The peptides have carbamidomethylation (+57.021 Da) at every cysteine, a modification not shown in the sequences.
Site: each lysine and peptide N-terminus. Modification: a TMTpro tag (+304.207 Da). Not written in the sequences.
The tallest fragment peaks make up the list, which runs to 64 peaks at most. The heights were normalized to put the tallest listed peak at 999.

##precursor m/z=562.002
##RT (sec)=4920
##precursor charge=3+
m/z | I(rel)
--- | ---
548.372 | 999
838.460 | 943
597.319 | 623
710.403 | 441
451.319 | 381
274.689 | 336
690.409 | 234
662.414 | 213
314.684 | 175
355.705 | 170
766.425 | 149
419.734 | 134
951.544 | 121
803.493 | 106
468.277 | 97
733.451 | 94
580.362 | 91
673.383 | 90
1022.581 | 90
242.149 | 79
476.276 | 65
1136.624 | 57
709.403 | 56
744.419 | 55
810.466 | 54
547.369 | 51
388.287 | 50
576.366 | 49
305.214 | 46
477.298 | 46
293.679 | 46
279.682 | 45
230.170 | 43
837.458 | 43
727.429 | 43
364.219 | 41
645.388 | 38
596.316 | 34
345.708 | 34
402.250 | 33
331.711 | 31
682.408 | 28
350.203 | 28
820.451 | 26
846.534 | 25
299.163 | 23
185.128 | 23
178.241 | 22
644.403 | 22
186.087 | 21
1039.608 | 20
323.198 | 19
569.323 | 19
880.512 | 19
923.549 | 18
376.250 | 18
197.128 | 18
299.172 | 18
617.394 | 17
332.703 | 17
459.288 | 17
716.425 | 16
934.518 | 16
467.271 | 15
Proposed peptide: YELQLANPK
Conf.: confident, 99%
Modified residues: only the fixed ones
Calculated mass: 1682.9853 Da
Explained intensity: 70%
From protein: Pre-mRNA-processing-splicing factor 8 (PRPF8, Q6P2Q9)
Species: Homo sapiens
Residues whose order the peaks leave open: none
Peak identities: y1 = 451.319, y2 = 548.372, y2(2+) = 274.689, y3 = 662.414, y3(2+) = 331.711, y4 = 733.451, y5 = 846.534, b1 = 468.277, b2 = 597.319, b3 = 710.403, b4 = 838.460, b5 = 951.544, b6 = 1022.581, b7 = 1136.624, y3-18 = 644.403, y3-17 = 645.388, y3-17(2+) = 323.198, y4-17 = 716.425, b4-18 = 820.451, b5-17 = 934.518, a2 = 569.323, a3 = 682.408, a4 = 810.466, a5 = 923.549, internal-LA = 185.128, internal-AN = 186.087, internal-LQ = 242.149, internal-LAN = 299.172, whole tag = 305.214

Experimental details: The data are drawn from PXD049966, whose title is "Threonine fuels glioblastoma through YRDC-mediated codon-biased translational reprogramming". Taxon: Homo sapiens. Sample details: strain: GSC456; material: glioblastoma stem cells; health: glioblastoma; fraction: 04. Peptides were produced with trypsin as the protease. Mass spectrometer: Orbitrap Fusion Lumos. Fragmentation method: HCD.